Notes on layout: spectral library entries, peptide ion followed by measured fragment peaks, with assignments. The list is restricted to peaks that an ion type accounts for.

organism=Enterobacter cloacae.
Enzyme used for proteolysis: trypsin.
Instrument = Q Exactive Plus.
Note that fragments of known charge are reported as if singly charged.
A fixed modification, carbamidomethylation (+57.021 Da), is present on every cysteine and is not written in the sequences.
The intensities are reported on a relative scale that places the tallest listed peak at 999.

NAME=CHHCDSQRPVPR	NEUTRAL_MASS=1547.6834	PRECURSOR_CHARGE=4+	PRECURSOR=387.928
110.072 <887> [immonium H],
112.087 <65> [immonium R-NH3],
133.044 <286> [a1],
157.108 <38> [y1-H2O],
158.093 <94> [y1-NH3],
175.119 <409> [y1],
218.082 <126> [b3++],
272.171 <295> [y2],
298.097 <290> [b2],
435.158 <115> [b3],
463.562 <96> [y11+++],
468.294 <314> [y4],
752.450 <90> [y6],
839.486 <999> [y7],
954.515 <548> [y8],
1097.523 <88> [y9-NH3],
1114.546 <728> [y9],
1251.608 <663> [y10]
END
Reliability: 99%